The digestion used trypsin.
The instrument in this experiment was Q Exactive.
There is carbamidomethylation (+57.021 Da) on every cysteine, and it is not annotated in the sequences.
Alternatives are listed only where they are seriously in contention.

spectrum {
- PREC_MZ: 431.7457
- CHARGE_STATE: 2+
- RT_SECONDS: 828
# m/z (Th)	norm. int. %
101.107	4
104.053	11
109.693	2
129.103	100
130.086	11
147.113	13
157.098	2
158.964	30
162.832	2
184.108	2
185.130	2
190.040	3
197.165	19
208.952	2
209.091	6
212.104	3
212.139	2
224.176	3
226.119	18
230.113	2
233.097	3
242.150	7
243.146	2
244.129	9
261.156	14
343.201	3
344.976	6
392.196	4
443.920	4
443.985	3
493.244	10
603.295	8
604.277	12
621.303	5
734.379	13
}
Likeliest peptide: KIQTMNK
Match confidence: almost certain, 99%
Next best: none close
Modified residues: none
Formula: C36H67N11O11S
Error: +3.0 ppm
Share of listed intensity explained: 65%
Backbone bonds with an ion: 6 of 6
Neutral mass: 861.477 Da
Residues whose order the peaks leave open: none
Explained peaks: y1-H2O 129.103; y2 261.156; y6 734.379; y1 147.113; y5-NH3 604.277; y1-NH3 130.086; immonium M 104.053; y4 493.244; y2-NH3 244.129; y5-H2O 603.295; y5 621.303; a1 101.107; y3 392.196; b2-H2O 224.176; y2-H2O 243.146